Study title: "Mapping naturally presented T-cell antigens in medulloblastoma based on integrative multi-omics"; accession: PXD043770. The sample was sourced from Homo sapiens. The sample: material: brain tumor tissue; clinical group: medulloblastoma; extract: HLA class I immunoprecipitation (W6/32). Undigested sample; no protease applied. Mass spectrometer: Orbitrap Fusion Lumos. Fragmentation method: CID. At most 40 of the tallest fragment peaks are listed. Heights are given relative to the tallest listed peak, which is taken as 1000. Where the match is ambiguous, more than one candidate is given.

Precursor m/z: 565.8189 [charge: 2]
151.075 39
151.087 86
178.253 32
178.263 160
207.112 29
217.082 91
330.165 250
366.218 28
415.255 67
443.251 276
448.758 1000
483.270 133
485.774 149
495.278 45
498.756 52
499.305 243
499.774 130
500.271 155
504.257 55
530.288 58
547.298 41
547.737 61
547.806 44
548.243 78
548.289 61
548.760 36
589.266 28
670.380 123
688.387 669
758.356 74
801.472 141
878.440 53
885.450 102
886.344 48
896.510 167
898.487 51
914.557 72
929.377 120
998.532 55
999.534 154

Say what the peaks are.
217.08: b2, 330.17: b3, 415.26: a4, 443.25: b4, 500.27: b9++, 670.38: y6-H2O, 688.39: y6, 801.47: y7, 898.49: b8, 914.56: y8, 999.53: b9

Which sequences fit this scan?
1. SEILPTKETL	99%

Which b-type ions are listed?
b2, b3, b4, b8 and b9.

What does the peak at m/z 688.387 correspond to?
The peak at m/z 688.387 is y6: the last 6 residues (PTKETL), charge 1+.

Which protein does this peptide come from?
Transcriptional regulator Kaiso (ZBTB33, Q86T24), residues 199 to 208.

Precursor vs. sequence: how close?
Calculated m/z 565.8188 implies an error of +0.2 ppm.